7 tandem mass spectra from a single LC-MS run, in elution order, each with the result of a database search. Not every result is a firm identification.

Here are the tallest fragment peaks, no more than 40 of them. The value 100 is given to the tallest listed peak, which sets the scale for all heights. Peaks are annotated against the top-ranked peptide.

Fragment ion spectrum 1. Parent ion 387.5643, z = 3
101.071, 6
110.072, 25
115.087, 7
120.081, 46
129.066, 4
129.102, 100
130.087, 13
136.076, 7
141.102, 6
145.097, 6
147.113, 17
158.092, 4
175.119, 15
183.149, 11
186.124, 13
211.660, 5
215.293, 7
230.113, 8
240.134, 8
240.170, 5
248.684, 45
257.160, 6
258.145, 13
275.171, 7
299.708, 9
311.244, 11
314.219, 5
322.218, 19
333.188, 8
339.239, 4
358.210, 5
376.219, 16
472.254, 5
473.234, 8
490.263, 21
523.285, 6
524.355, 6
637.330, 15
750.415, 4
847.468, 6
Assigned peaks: 101.071 [imm(Q)], 120.081 [imm(F)], 129.102 [y1-H2O], 130.087 [y1-NH3], 147.113 [y1], 186.124 [b2], 257.160 [y2-H2O], 258.145 [y2-NH3], 275.171 [y2], 314.219 [b3], 339.239 [internal-KPI], 358.210 [y3-H2O], 376.219 [y3], 472.254 [y4-H2O], 473.234 [y4-NH3], 490.263 [y4], 524.355 [b5], 637.330 [y5], 750.415 [y6], 847.468 [y7]
Shortlist:
1. GKKPIFNTQK | 99%

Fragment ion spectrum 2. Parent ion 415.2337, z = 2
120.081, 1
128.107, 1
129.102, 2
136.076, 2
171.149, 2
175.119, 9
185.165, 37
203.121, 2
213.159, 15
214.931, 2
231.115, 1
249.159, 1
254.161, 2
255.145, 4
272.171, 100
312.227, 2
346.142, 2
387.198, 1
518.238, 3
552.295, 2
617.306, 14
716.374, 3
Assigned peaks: 175.119 [y1], 185.165 [a2], 203.121 [internal-VM-CO], 213.159 [b2], 231.115 [internal-VM], 254.161 [y2-H2O], 255.145 [y2-NH3], 272.171 [y2], 312.227 [b3], 346.142 [internal-VMD], 387.198 [y3], 518.238 [y4], 617.306 [y5], 716.374 [y6]
Shortlist:
1. LVVMDPR | 80%
2. IVVMDPR | 15%
Mass alone cannot separate the I and L versions.

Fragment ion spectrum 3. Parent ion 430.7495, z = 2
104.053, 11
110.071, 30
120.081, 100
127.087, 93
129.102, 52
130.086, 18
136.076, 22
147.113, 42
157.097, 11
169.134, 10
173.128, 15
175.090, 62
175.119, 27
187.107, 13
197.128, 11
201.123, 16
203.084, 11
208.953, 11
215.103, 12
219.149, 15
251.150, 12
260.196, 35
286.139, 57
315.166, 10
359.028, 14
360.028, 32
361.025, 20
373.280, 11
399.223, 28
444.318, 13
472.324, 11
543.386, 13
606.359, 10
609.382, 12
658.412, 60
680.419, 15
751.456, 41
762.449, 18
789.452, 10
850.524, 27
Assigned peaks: 104.053 [imm(M)], 129.102 [y1-H2O], 130.086 [y1-NH3], 147.113 [y1], 175.090 [a2], 203.084 [b2], 260.196 [y2], 286.139 [internal-DVA], 373.280 [y3], 399.223 [internal-DVAL], 444.318 [y4], 543.386 [y5], 658.412 [y6], 789.452 [y7]
Shortlist:
1. AMDVALLK | 99%

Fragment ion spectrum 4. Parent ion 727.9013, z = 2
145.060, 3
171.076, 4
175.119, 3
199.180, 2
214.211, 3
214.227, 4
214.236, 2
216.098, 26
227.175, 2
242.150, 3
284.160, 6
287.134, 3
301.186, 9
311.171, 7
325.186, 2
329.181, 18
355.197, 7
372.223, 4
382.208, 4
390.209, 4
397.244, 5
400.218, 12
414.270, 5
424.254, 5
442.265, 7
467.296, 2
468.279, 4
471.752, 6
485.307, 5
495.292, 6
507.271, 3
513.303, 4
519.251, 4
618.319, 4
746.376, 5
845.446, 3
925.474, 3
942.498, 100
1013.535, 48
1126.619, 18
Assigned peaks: 145.060 [b2], 175.119 [y1], 199.180 [internal-LL-CO], 216.098 [b3], 227.175 [internal-LL], 242.150 [internal-GAL], 301.186 [a4], 311.171 [b4-H2O], 325.186 [internal-PVQ], 329.181 [b4], 390.209 [y3], 414.270 [a5], 424.254 [b5-H2O], 442.265 [b5], 471.752 [y8^2+], 485.307 [a6], 495.292 [b6-H2O], 507.271 [y9^2+], 513.303 [b6], 519.251 [y4], 618.319 [y5], 746.376 [y6], 845.446 [y7], 925.474 [y8-NH3], 942.498 [y8], 1013.535 [y9], 1126.619 [y10]
Shortlist:
1. SGALLAPVQVESQR | 99%

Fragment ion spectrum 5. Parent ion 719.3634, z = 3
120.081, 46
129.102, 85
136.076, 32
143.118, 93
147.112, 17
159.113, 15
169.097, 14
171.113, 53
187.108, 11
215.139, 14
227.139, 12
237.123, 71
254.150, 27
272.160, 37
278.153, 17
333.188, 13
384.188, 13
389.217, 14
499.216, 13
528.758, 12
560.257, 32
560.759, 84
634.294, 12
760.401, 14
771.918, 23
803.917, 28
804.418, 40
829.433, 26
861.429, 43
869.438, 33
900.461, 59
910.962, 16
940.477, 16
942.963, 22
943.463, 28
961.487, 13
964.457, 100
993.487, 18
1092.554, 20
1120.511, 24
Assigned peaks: 129.102 [y1-H2O], 136.076 [imm(Y)], 143.118 [a2], 147.112 [y1], 171.113 [b2], 215.139 [internal-LT], 254.150 [b3-H2O], 272.160 [b3], 278.153 [y2], 760.401 [y15^2+], 771.918 [y16-CH4SO^2+], 803.917 [y16^2+], 804.418 [y16^2+ iso1], 829.433 [y17-CH4SO^2+], 861.429 [y17^2+], 900.461 [y9-CH4SO], 910.962 [y18-CH4SO^2+], 942.963 [y18^2+], 943.463 [y18^2+ iso1], 961.487 [y19-CH4SO^2+], 964.457 [y9], 993.487 [y19^2+], 1092.554 [y10]
Shortlist:
1. GLTYDSGGLSLKPGTAM(+15.99)VNMK | 85%
2. something unlisted | 15%

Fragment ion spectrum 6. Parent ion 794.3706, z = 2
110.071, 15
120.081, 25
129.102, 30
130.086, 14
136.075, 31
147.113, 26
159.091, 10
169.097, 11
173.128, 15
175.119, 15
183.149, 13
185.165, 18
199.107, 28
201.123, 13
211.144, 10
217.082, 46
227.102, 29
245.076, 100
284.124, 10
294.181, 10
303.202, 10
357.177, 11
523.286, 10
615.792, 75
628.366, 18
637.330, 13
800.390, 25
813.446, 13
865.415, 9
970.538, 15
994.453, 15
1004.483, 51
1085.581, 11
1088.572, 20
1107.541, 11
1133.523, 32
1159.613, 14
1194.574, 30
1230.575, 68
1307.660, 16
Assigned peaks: 120.081 [imm(F)], 129.102 [y1-H2O], 130.086 [y1-NH3], 136.075 [imm(Y)], 147.113 [y1], 183.149 [internal-LP-CO], 199.107 [internal-PE-CO], 211.144 [internal-LP], 217.082 [a2], 227.102 [internal-PE], 245.076 [b2], 284.124 [internal-PEG], 294.181 [y2], 523.286 [y4], 615.792 [y10^2+], 637.330 [y5], 800.390 [y6], 1004.483 [y8], 1133.523 [y9], 1230.575 [y10]
Shortlist:
1. DELPEGFYNTQFK | 99%

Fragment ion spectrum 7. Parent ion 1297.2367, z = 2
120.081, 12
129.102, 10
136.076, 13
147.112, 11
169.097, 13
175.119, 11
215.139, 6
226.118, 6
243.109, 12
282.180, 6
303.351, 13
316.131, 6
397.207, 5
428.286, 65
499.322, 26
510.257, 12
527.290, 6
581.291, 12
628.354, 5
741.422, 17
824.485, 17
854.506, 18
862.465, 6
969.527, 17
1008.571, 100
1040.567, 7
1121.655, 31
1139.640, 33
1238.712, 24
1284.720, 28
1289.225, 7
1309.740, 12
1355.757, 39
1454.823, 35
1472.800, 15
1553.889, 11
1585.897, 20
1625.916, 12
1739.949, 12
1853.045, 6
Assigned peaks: 129.102 [y1-H2O], 136.076 [imm(Y)], 147.112 [y1], 169.097 [internal-AP], 215.139 [internal-TL], 226.118 [b2-NH3], 282.180 [internal-PAI], 397.207 [internal-PVEA], 428.286 [y4], 499.322 [y5], 510.257 [internal-PSPVE], 527.290 [b5], 581.291 [internal-PSPVEA], 741.422 [b7], 824.485 [y8], 854.506 [b8], 969.527 [b9], 1008.571 [y10], 1040.567 [b10], 1121.655 [y11], 1139.640 [b11], 1238.712 [b12], 1284.720 [y12], 1309.740 [b13], 1355.757 [y13], 1454.823 [y14], 1472.800 [b14], 1553.889 [y15], 1585.897 [b15], 1739.949 [y17], 1853.045 [y18]
Shortlist:
1. NKGVQTLLDAVVAYLPSPVEAPAIK | 99%

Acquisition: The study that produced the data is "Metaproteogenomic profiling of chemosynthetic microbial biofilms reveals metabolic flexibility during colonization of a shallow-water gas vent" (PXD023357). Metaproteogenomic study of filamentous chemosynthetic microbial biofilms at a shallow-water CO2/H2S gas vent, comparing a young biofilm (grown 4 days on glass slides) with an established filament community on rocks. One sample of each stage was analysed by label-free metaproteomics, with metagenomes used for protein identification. Conditions of this sample: organism: microbial mat metagenome (Epsilon- and Gammaproteobacteria); material: filamentous microbial biofilm; setting: shallow-water marine gas vent, about 3 m depth; extract: total protein, Laemmli buffer and urea, in-gel trypsin digest; method: label-free nanoLC-MS/MS, C18, Q Exactive HF, data-dependent acquisition. The peptides come from proteins digested with trypsin.